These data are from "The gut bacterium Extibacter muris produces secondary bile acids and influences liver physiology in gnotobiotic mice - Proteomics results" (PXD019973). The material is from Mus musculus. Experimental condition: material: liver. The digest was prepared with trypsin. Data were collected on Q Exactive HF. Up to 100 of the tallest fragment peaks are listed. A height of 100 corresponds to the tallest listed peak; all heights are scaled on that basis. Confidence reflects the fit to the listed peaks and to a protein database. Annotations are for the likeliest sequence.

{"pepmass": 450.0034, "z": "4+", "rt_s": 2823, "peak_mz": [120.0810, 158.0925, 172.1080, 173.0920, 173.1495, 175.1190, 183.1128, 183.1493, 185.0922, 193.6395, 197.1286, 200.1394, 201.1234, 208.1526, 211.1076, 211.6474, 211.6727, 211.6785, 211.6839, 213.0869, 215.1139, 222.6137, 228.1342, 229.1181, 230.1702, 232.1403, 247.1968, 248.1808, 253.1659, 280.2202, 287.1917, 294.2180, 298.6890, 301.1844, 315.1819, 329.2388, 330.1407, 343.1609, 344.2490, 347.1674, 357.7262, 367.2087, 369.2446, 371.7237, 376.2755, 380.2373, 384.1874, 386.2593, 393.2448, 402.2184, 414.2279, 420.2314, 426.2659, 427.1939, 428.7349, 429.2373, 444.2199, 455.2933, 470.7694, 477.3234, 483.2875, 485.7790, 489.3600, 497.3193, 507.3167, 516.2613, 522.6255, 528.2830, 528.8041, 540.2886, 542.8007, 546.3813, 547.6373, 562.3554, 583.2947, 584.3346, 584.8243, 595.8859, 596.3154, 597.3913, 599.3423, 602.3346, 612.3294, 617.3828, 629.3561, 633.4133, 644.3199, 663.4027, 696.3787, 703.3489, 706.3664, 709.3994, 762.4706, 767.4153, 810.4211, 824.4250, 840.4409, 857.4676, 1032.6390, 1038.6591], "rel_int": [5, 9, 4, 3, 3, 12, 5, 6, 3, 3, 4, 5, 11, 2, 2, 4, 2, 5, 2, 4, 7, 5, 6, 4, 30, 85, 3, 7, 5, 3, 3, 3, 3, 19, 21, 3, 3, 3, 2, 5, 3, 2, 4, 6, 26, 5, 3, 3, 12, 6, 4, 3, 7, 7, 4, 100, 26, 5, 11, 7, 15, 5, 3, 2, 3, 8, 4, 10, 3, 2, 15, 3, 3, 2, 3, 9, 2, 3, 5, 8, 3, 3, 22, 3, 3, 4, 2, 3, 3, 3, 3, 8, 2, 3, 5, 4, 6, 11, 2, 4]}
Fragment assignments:
158.0925,y(1)-17
175.1190,y(1)
185.0922,internal-PD-28
193.6395,b(1)(2+)
200.1394,internal-IN-28
201.1234,internal-LD-28
213.0869,internal-PD
215.1139,y(2)-17
222.6137,y(4)(2+)
228.1342,internal-IN
229.1181,internal-LD
230.1702,whole tag
232.1403,y(2)
315.1819,b(4)(2+)
330.1407,y(3)-17
343.1609,internal-DIN
347.1674,y(3)
371.7237,b(5)(2+)
414.2279,y(7)(2+)
420.2314,b(6)-18(2+)
426.2659,b(2)-17
427.1939,y(4)-17
429.2373,b(6)(2+)
444.2199,y(4)
470.7694,y(8)(2+)
483.2875,b(3)-17
485.7790,b(7)(2+)
497.3193,internal-INLR
522.6255,b(12)(3+)
528.2830,y(9)(2+)
542.8007,b(8)(2+)
583.2947,y(5)-17
584.8243,y(10)(2+)
599.3423,b(9)(2+)
612.3294,b(4)-17
629.3561,b(4)
696.3787,y(6)-17
706.3664,y(13)(2+)
810.4211,y(7)-17
840.4409,b(6)-17
857.4676,b(6)
Top candidate: [TMT6plex]-RGGELDINLRPDGR
Chance of being right: 99%
Mods: a TMT 6/10/11-plex tag on the N-terminus | Elemental formula: C72[13C]4H130N25[15N]O24 | Mass error: -0.6 ppm | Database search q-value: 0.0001 | Protein match: Phenazine biosynthesis-like domain-containing protein 2 (Pbld2, Q9CXN7) | Residues: 258-271 | Taxon: Mus musculus | Stretches of unproven order: G2-E4